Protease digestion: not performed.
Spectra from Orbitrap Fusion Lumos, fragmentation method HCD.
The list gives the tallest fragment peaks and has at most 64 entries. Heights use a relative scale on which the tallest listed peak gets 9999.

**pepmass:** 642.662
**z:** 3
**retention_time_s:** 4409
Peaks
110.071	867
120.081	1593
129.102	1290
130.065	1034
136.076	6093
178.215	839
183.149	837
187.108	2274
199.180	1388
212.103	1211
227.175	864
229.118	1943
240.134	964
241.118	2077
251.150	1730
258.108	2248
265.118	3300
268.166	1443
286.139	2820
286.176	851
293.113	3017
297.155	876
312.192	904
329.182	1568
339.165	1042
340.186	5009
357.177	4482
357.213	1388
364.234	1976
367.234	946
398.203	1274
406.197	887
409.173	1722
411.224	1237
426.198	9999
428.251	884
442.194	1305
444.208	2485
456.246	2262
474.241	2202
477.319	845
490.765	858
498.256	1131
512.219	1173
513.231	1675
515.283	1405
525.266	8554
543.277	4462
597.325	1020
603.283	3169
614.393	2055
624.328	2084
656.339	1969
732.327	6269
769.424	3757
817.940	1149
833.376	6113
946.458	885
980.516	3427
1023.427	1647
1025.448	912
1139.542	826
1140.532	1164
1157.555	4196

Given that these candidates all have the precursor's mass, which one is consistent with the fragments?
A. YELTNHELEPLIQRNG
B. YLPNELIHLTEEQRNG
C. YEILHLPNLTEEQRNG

Pick C, YEILHLPNLTEEQRNG.

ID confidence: high
Peak identities: 110.07 [Imm-H], 136.08 [Imm-Y], 265.12 [a2], 293.11 [b2], 329.18 [int(NLT)], 364.23 [int(ILH)], 406.20 [b3], 474.24 [y4], 477.32 [int(ILHL)], 490.77 [b8++], 603.28 [y5], 656.34 [b5], 732.33 [y6], 769.42 [b6], 833.38 [y7], 946.46 [y8], 980.52 [b8], 1139.54 [y10-H2O], 1140.53 [y10-NH3], 1157.56 [y10]